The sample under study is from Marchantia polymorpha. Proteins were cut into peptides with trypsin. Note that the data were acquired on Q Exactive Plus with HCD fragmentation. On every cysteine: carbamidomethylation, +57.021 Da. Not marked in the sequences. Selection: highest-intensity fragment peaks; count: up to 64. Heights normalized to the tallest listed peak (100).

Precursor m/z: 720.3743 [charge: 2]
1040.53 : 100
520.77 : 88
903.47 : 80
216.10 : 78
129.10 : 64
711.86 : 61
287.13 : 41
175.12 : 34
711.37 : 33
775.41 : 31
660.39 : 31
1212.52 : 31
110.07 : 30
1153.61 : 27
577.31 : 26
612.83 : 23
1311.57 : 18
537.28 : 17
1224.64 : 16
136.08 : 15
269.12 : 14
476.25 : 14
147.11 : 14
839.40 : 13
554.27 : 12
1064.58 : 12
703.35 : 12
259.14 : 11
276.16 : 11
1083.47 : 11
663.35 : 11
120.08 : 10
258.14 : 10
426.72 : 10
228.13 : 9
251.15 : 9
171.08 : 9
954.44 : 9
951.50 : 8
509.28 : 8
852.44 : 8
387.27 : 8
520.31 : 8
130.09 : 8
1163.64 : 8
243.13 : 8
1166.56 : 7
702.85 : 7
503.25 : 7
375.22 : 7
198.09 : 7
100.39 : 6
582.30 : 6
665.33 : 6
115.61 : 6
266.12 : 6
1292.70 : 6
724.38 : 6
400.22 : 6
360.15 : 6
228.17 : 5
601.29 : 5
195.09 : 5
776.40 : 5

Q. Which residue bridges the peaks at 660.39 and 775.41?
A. They sit 115.02 apart, and that matches aspartate (D) (residue mass 115.03).

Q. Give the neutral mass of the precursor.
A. Mass (neutral) 1438.734 Da, computed as (m/z − 1.00728) × 2.

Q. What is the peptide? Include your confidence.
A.
* NTALHQDCLLVR (high)

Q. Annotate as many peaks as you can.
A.
| m/z | ion |
|---|---|
| 110.07 | imm. H |
| 175.12 | y1 |
| 198.09 | b2-18 |
| 216.10 | b2 |
| 251.15 | internal LH |
| 259.14 | a3 |
| 266.12 | internal HQ |
| 269.12 | b3-18 |
| 287.13 | b3 |
| 387.27 | y3 |
| 400.22 | b4 |
| 509.28 | a5 |
| 520.77 | y8^2 |
| 537.28 | b5 |
| 577.31 | y9^2 |
| 612.83 | y10^2 |
| 660.39 | y5 |
| 663.35 | y11^2 |
| 665.33 | b6 |
| 711.37 | precursor-18^2 |
| 711.86 | precursor-17^2 |
| 775.41 | y6 |
| 903.47 | y7 |
| 1040.53 | y8 |
| 1153.61 | y9 |
| 1166.56 | b10 |
| 1224.64 | y10 |
Likely co-fragmented peptide: KVEEDGEVMTFR, 2+, precursor 720.35. Ions: b2 228.17, y4 554.27, y7 839.40, y8 954.44, y9 1083.47, y10 1212.52